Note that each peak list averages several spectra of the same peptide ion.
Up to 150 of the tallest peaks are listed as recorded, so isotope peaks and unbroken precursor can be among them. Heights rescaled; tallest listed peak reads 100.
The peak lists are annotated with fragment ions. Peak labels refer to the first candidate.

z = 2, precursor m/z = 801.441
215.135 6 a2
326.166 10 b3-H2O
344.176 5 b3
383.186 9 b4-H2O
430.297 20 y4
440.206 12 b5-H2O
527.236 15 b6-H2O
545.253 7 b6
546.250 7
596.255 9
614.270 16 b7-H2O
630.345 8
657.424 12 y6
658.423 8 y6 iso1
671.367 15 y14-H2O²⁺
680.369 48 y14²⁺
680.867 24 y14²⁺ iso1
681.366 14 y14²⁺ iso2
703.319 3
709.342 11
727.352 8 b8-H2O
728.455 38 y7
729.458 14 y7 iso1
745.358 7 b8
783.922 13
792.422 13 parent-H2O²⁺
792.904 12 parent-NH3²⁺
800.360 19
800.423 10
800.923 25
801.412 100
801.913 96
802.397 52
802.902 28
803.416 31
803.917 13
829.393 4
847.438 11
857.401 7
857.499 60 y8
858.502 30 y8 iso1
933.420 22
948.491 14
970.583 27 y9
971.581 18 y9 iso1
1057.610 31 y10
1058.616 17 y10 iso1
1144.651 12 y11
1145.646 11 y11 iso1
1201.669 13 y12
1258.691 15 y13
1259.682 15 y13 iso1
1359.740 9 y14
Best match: ELTGGSSLEANIALVK, confident
PTMs: none | Monoisotopic mass: 1600.8672 Da | Explained intensity: 54% | Order not fixed by the main ion series: E1-L2, N11-I12, A13-K16

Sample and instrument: Sample source (organism): Zea mays. Ion dissociation was performed by CID.